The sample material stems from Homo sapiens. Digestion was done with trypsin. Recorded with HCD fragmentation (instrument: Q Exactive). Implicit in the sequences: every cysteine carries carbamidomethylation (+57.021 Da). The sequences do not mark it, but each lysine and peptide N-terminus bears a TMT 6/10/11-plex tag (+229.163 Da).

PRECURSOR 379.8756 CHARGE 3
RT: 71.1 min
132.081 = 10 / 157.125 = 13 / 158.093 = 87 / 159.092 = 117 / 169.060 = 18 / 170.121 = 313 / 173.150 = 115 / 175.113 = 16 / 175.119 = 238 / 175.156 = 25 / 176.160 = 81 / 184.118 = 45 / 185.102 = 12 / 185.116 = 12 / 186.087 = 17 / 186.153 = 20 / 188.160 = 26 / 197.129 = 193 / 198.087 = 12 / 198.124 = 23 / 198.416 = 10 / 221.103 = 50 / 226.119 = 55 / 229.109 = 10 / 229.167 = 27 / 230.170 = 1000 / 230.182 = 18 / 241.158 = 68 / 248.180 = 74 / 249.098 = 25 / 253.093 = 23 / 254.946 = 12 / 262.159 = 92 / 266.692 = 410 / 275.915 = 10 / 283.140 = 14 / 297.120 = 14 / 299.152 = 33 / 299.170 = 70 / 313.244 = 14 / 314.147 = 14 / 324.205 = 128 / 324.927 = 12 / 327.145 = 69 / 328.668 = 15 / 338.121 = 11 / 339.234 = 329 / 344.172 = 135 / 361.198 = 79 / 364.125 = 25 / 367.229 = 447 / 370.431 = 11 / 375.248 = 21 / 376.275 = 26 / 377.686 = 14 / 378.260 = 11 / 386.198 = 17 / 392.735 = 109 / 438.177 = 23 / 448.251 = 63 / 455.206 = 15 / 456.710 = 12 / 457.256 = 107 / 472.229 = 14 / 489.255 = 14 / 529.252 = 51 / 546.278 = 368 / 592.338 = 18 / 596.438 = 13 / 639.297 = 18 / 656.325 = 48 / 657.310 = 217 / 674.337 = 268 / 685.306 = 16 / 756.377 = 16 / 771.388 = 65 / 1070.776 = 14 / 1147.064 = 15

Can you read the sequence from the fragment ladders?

The 3+ precursor at m/z 379.8756 corresponds to a neutral mass of 1136.605 Da.

Beginning at water plus a proton (19.018), read the y ions from the C-terminus:
y1 175.119: +156.101 = R
y2 361.198: +186.079 = W
y3 489.255: +128.057 = Q
y4 546.278: +57.023 = G
y5 674.337: +128.059 = Q
y6 771.388: +97.051 = P
From the last y ion to the intact peptide (MH+): 366.22 = H with the terminal +229.16

Stepping through the b ions from the N-terminus, beginning from a proton (1.007):
b1 367.229: +366.222 = H with the terminal +229.16
b3 592.338: +225.109 = possibly P + Q

matched_peptide = HPQGQWR; calculated_mass = 1136.604 Da.

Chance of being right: 0.99
Fragment assignments: 158.093 -> y1-NH3 | 159.092 -> W immonium | 175.119 -> y1 | 184.118 -> b1++ | 186.087 -> int QG | 198.124 -> int PQ-CO | 226.119 -> int PQ | 230.170 -> tag ion | 283.140 -> int PQG | 314.147 -> int QGQ | 339.234 -> a1 | 344.172 -> y2-NH3 | 361.198 -> y2 | 367.229 -> b1 | 377.686 -> y6-NH3++ | 386.198 -> y6++ | 472.229 -> y3-NH3 | 489.255 -> y3 | 529.252 -> y4-NH3 | 546.278 -> y4 | 592.338 -> b3 | 657.310 -> y5-NH3 | 674.337 -> y5 | 771.388 -> y6